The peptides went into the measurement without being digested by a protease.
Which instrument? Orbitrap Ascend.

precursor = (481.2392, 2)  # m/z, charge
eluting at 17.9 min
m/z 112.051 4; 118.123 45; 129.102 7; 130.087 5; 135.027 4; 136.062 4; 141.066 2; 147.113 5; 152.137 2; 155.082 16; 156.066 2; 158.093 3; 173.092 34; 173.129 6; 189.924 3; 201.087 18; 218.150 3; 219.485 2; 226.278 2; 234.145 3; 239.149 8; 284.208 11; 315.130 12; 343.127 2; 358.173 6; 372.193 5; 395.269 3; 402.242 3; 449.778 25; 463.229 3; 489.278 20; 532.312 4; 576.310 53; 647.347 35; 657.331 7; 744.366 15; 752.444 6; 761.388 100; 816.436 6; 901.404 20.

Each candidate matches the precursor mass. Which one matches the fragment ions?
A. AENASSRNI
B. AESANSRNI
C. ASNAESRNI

A, AENASSRNI. Ion matches (b and y): 7 for A, 4 for B and 2 for C.

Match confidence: secure
Annotation: 402.242 y3 | 489.278 y4 | 576.310 y5 | 647.347 y6 | 761.388 y7 | 201.087 b2 | 315.130 b3 | 744.366 y7-NH3 | 372.193 y7-H2O(2+) | 173.092 a2